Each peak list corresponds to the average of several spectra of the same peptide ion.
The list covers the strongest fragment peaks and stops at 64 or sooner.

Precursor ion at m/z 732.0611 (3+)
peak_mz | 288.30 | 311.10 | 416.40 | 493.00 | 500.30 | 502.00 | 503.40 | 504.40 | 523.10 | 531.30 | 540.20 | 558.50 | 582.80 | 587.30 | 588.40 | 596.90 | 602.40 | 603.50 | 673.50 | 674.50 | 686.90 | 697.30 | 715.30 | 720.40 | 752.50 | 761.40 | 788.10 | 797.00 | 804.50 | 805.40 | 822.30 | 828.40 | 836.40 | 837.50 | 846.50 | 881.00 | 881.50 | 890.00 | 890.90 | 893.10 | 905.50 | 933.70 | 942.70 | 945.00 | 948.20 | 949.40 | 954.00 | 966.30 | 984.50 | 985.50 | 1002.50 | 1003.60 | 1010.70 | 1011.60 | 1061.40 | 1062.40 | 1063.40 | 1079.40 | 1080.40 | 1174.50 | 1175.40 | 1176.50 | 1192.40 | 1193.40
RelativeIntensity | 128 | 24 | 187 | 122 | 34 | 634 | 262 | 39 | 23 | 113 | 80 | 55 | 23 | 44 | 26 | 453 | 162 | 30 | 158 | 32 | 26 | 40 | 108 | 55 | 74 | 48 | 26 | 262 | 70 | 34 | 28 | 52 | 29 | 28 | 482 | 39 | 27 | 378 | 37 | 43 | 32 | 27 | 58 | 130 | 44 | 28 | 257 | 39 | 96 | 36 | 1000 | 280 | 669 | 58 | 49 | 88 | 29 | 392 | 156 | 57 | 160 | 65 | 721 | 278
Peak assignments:
  288.30 y2
  416.40 y3
  503.40 y4
  602.40 y5
  673.50 y6
  905.50 y8
  1002.50 y9
  502.00 y9²⁺
  558.50 y10²⁺
  893.10 y17²⁺
  942.70 y18²⁺
  311.10 b2
  1079.40 b10
  540.20 b10²⁺
  596.90 b11²⁺
  797.00 b15²⁺
  846.50 b16²⁺
  890.00 b17²⁺
  954.00 b18²⁺
  1010.70 b19²⁺
  984.50 y9-H2O
  531.30 b10-H2O²⁺
  945.00 b18-H2O²⁺
  504.40 y4 M+1
  603.50 y5 M+1
  674.50 y6 M+1
  985.50 y9-H2O M+1
  1003.60 y9 M+1
  1080.40 b10 M+1
Putative IDs:
1. YFVLNNAGSLIPTMAVSQLR (confidence 99%)
Modified residues: none | Monoisotopic mass: 2193.1616 Da | Intensity explained: 72% | Backbone bonds with an ion: 11 of 19 | Organism: Gallus gallus

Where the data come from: The specimen is from Gallus gallus. Fragmentation was done with CID. Fragments were measured at unit resolution, so match them within 0.5 m/z.